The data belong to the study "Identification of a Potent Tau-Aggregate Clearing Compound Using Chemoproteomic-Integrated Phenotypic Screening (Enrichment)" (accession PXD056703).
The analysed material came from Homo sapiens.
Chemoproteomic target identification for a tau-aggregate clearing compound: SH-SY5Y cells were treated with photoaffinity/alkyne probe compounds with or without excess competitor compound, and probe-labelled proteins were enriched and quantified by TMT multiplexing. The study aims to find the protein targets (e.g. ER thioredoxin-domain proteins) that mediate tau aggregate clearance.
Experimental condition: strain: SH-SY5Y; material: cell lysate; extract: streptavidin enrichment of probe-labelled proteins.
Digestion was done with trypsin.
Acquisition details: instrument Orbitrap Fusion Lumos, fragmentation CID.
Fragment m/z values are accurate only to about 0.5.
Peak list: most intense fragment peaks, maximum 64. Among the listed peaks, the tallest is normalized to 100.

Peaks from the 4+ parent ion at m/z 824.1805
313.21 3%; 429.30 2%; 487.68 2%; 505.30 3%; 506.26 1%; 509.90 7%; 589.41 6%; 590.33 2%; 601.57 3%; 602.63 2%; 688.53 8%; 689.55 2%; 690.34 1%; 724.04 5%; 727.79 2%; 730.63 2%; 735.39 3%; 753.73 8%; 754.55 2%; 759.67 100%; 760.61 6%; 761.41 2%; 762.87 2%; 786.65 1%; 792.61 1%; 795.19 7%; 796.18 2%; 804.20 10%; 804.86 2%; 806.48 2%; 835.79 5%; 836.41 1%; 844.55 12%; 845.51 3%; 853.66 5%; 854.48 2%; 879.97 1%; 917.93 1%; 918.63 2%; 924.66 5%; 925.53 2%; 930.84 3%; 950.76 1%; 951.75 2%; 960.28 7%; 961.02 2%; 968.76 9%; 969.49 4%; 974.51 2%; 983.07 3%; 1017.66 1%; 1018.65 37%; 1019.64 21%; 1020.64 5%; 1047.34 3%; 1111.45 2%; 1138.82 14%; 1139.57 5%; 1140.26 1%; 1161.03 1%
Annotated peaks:
  505.30 y2 +EK(+229.16)
  735.39 y4 +TE
  1018.65 y7 +PSV
  509.90 y7 2+
  688.53 y8 2+ +K(+229.16)
  724.04 y9 2+ +A
  804.20 y10 2+ +C(+57.02)
  853.66 y11 2+ +V
  1047.34 y14 2+ +EEE
  974.51 b7
  730.63 b11 2+
  960.28 b15 2+
  1138.82 b16 2+ +K(+229.16)
  759.67 b16 3+
  753.73 b16-H2O 3+ or b16-NH3 3+
  844.55 b13 2+ or y11-H2O 2+
  506.26 y2 iso1
  1019.64 y7 iso1
Candidate sequences:
#1 SK(+229.16)EDGEVVQEEEVC(+57.02)AK(+229.16)PSVTEEK(+229.16), near certain
Mods: a TMT 6/10/11-plex tag on K2, carbamidomethylation on C14, a TMT 6/10/11-plex tag on K16 and a TMT 6/10/11-plex tag on K23
Calculated mass: 3292.6953 Da
Intensity explained: 69%
Bond coverage: 10 of 22
Observed mass: 3292.693 Da
Residues whose order the peaks leave open: S1-V7, V8-Q9, P17-V19, T20-E21, E22-K23